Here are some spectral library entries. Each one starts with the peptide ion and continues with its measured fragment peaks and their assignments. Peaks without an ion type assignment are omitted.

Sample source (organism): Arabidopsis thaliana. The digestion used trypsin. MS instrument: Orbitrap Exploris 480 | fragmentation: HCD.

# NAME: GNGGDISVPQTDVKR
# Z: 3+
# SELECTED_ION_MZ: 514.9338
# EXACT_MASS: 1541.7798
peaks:
155.04 156 [b2-NH3], 158.09 130 [y1-NH3], 172.07 251 [b2],
175.12 499 [y1], 230.08 98 [int GGD], 384.12 120 [b5-NH3],
402.28 82 [y3], 413.23 134 [y7-H2O²⁺], 422.24 948 [y7²⁺],
618.35 229 [y5], 746.41 140 [y6], 843.47 1000 [y7],
1029.58 98 [y9]
P(correct): 0.99

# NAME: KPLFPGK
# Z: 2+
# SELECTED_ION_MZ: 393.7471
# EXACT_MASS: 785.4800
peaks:
120.08 252 [immonium F], 129.10 1000 [y1-H2O], 130.09 496 [y1-NH3],
147.11 798 [y1], 187.11 39 [y2-NH3], 204.13 96 [y2],
226.15 33 [b2], 301.19 359 [y3], 329.70 70 [y6²⁺],
358.21 36 [int PLF], 448.26 120 [y4], 486.30 51 [b4],
561.34 47 [y5], 658.39 193 [y6]
P(correct): 0.99

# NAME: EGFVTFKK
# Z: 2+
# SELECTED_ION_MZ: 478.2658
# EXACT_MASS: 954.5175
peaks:
120.08 567 [immonium F], 129.10 1000 [y1-H2O], 130.09 248 [y1-NH3],
147.11 383 [y1], 169.06 52 [b2-H2O], 187.07 62 [b2],
275.21 105 [y2], 422.28 42 [y3], 469.26 78 [precursor-H2O²⁺],
516.24 47 [b5-H2O], 523.32 218 [y4], 622.40 107 [y5]
P(correct): 0.99

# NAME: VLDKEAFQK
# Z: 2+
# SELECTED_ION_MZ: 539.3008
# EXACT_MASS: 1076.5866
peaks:
120.08 307 [immonium F], 129.10 1000 [y1-H2O], 130.09 413 [y1-NH3],
147.11 437 [y1], 185.17 814 [a2], 213.16 178 [b2],
258.14 199 [y2-NH3], 293.16 210 [b5²⁺], 422.24 103 [y3],
433.22 167 [y7²⁺], 489.77 210 [y8²⁺], 493.28 104 [y4],
622.32 237 [y5], 750.42 187 [y6], 865.44 510 [y7],
978.52 133 [y8]
P(correct): 0.99